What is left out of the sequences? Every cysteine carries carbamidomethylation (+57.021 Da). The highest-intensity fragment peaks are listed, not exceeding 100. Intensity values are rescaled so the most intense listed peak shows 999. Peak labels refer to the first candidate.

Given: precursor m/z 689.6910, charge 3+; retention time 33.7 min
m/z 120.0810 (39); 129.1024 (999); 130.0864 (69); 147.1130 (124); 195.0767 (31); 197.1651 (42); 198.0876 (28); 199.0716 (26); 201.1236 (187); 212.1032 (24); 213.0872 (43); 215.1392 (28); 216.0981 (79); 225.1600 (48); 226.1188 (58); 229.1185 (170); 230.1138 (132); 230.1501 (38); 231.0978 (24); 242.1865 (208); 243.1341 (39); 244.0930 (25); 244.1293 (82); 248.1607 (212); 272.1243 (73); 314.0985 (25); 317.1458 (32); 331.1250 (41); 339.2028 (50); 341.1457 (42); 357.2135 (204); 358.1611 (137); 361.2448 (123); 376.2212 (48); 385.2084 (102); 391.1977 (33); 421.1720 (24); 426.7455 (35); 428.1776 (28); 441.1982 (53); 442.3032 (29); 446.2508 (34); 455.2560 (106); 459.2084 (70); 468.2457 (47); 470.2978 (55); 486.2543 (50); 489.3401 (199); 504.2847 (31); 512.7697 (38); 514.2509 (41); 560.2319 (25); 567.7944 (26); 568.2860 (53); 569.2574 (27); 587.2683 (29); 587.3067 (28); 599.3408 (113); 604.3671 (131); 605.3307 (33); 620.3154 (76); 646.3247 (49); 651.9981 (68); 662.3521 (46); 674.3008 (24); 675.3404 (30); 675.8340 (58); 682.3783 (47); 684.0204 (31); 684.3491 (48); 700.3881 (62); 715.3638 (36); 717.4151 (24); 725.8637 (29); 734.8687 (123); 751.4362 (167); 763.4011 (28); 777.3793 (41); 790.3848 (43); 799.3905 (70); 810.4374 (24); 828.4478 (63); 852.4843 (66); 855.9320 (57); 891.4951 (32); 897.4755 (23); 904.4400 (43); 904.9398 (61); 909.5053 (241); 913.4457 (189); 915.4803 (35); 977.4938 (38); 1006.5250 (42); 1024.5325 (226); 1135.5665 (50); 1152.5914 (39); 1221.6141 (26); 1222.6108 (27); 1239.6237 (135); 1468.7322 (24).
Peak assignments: 120.0810 (imm F), 129.1024 (y1-H2O), 130.0864 (y1-NH3), 147.1130 (y1), 198.0876 (int(QS-H2O)), 201.1236 (int(DL-CO)), 212.1032 (int(TQ-H2O)), 213.0872 (int(ET-H2O)), 215.1392 (int(LT)), 216.0981 (int(QS)), 225.1600 (b2-NH3), 229.1185 (int(DL)), 230.1138 (int(TQ)), 230.1501 (y2-H2O), 231.0978 (int(ET)), 242.1865 (b2), 243.1341 (int(LE)), 244.0930 (int(QD)), 244.1293 (int(KD)), 248.1607 (y2), 317.1458 (int(TQS)), 331.1250 (int(SQD)), 339.2028 (b3-H2O), 357.2135 (b3), 358.1611 (int(DLE)), 361.2448 (y3), 376.2212 (y6++), 391.1977 (int(FDK)), 421.1720 (int(DGTF)), 426.7455 (y7++), 442.3032 (a4), 446.2508 (y8-H2O++), 455.2560 (y8++), 459.2084 (int(DLET)), 470.2978 (b4), 486.2543 (int(KDLE)), 489.3401 (y4), 504.2847 (int(FDKL)), 512.7697 (y9++), 567.7944 (y10-H2O++), 568.2860 (y10-NH3++), 599.3408 (b5), 604.3671 (y5), 620.3154 (y11++), 651.9981 (y17+++), 675.3404 (y12-H2O++), 675.8340 (y12-NH3++), 682.3783 (b6-H2O), 684.0204 (parent-NH3+++), 684.3491 (y12++), 700.3881 (b6), 725.8637 (y13-H2O++), 734.8687 (y13++), 751.4362 (y6), 790.3848 (y14-H2O++), 799.3905 (y14++), 810.4374 (b7-H2O), 828.4478 (b7), 852.4843 (y7), 855.9320 (y15++), 891.4951 (y8-H2O), 897.4755 (b8-H2O), 904.4400 (y16-H2O++), 904.9398 (y16-NH3++), 909.5053 (y8), 913.4457 (y16++), 915.4803 (b8), 977.4938 (y17++), 1006.5250 (y9-H2O), 1024.5325 (y9), 1135.5665 (y10-NH3), 1152.5914 (y10), 1221.6141 (y11-H2O), 1222.6108 (y11-H2O M+1), 1239.6237 (y11), 1468.7322 (y13)
First choice: LKDLETQSQDGTFDKLTK
Confidence: 0.99
Molecular formula: C89H147N23O33 | Calculated mass: 2066.0532 Da | Share of listed intensity explained: 87% | Taxon: Escherichia coli | Observed mass: 2066.051 Da | Order not fixed by the main ion series: none

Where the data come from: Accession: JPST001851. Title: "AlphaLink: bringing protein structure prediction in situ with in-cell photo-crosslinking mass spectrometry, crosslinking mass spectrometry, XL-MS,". Species of origin: Escherichia coli. The sample: run type: fraction series; strain: K12; material: cells; treatment: photo-leucine labelling and in-cell UV crosslinking; dose: 0.75 mM photo-leucine; time: 22 h growth; medium: M9 minimal medium with 0.2% glucose; extract: membrane fraction, crosslinked peptides enriched by SCX and SEC; fraction: SCX20_SEC10. Peptides were generated by digestion with trypsin. MS instrument: Orbitrap Fusion Lumos.